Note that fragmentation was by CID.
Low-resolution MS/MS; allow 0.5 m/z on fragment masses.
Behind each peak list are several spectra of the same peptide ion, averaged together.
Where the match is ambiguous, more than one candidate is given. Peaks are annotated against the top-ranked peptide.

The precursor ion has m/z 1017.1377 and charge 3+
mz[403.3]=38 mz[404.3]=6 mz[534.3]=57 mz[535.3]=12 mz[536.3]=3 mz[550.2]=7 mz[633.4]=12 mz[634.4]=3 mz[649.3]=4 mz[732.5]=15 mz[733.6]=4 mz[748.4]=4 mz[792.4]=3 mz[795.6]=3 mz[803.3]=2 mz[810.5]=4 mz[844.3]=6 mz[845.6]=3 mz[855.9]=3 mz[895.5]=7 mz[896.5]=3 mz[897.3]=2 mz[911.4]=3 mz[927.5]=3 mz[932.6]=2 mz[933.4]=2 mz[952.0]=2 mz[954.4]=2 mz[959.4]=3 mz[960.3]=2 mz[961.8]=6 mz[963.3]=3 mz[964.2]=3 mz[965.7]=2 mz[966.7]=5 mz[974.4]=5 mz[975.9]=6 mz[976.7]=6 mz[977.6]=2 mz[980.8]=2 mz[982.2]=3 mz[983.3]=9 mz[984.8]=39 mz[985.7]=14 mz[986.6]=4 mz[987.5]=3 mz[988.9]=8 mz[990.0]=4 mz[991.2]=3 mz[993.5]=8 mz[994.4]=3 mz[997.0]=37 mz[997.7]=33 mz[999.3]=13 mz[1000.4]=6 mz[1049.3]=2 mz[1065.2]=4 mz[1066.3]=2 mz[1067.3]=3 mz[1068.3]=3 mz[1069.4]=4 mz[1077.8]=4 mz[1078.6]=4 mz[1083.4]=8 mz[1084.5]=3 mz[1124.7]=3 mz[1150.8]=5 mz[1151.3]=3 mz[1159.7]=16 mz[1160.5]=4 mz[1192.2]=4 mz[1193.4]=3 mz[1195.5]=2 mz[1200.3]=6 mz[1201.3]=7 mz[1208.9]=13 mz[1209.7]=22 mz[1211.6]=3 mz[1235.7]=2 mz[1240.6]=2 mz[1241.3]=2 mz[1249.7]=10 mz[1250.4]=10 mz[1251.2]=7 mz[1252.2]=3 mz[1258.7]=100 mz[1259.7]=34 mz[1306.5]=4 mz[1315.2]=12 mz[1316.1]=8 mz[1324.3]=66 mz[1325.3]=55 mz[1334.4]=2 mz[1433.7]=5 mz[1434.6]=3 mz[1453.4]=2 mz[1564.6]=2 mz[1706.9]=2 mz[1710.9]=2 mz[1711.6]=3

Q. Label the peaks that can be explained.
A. 403.3 y3, 404.3 y3 M+1, 534.3 y4, 535.3 y4 M+1, 633.4 y5, 634.4 y5 M+1, 732.5 y6, 733.6 y6 M+1, 792.4 b7-H2O, 810.5 b7, 895.5 y7, 896.5 y7 M+1, 966.7 y8, 1124.7 y10, 1159.7 b22++, 1208.9 b23++, 1211.6 b11, 1235.7 y11-NH3, 1249.7 b24-H2O++, 1258.7 b24++, 1315.2 b25-H2O++, 1324.3 b25++, 1710.9 b16

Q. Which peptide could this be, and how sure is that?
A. {"M[+15.9949]M[+15.9949]LTDSVSSVQIEDAASQSAAYVVMPMR": "99%"}

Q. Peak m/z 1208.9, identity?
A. m/z 1208.9 is labelled b23++, which refers to the first 23 residues (MMLTDSVSSVQIEDAASQSAAYV), charge 2+.

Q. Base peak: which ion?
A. That's b24++ at m/z 1258.7, in other words the first 24 residues (MMLTDSVSSVQIEDAASQSAAYVV), charge 2+.

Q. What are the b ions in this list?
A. b7, b11, b16, b22, b23, b24 and b25.

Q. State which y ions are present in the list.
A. y3, y4, y5, y6, y7, y8 and y10.